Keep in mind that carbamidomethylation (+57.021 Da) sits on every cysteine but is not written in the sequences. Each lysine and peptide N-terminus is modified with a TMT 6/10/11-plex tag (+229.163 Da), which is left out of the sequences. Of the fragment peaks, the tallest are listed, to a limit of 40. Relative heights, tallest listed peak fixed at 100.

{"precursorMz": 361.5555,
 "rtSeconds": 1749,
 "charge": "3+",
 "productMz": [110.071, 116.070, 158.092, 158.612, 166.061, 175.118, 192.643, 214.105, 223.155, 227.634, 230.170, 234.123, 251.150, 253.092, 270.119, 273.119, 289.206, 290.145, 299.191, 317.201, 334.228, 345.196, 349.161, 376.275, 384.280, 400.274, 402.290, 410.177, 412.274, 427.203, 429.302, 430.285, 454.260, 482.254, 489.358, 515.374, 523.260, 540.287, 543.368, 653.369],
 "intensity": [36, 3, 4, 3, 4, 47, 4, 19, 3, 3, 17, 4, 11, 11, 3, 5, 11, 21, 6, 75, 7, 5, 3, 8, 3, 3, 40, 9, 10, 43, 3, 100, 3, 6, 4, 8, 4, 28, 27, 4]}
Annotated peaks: 175.12 y1 +R | 290.15 y2 +D | 427.20 y3 +H | 214.11 y3^2+ | 540.29 y4 +L | 653.37 y5 +I | 317.20 b1 +S | 430.29 b2 +I | 543.37 b3 +I | 158.09 y1-NH3 | 273.12 y2-NH3 | 410.18 y3-NH3 | 523.26 y4-NH3 | 412.27 b2-H2O | 289.21 a1 | 402.29 a2 | 515.37 a3 | 223.16 internal-LH-CO | 251.15 internal-LH | 253.09 internal-HD | 110.07 Imm-H | 230.17 whole tag
Peptide call: SIILHDR (99%)
Chemical formula: C45[13C]4H84N13[15N]O13 | Monoisotopic mass: 1081.6447 Da | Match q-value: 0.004 | From protein: Prenylcysteine oxidase 1 (PCYOX1, A0ABI7X930) | Position in protein: 496-502 | Species: Felis catus | Residues the ladder does not order: none

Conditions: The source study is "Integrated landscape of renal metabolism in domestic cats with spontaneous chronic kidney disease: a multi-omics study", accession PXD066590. This one is from Felis catus. Conditions of this sample: material: kidney cortex. Digest: trypsin. Instrument for these spectra: Orbitrap Fusion Lumos.